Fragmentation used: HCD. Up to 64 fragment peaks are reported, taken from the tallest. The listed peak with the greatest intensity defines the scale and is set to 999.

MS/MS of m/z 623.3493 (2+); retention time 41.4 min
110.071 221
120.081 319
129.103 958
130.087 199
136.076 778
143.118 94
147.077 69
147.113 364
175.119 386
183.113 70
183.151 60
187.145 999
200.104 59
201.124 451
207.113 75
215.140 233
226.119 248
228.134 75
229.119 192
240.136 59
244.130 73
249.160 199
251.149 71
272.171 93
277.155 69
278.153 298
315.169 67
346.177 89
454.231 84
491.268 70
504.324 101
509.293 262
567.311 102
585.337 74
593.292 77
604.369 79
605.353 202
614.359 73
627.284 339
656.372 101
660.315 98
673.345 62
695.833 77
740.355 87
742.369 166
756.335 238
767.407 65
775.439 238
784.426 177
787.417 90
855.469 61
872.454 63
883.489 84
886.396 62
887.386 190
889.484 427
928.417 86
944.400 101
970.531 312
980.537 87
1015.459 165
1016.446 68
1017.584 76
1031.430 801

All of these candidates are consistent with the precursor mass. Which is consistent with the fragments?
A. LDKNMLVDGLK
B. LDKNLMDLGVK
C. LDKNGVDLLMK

Result: C, LDKNGVDLLMK. Matches (b and y ions) = 6 for A, 6 for B and 10 for C.

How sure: 0.99
Fragment ions: y1-H2O = 129.10, a2 = 201.12, y8 = 889.48, y1 = 147.11, y2 = 278.15, y9^2+ = 509.29, y7 = 775.44, y1-NH3 = 130.09, b2 = 229.12, b7 = 742.37, y4 = 504.32, b4-NH3 = 454.23, y9 = 1017.58, y8-NH3 = 872.45, b8 = 855.47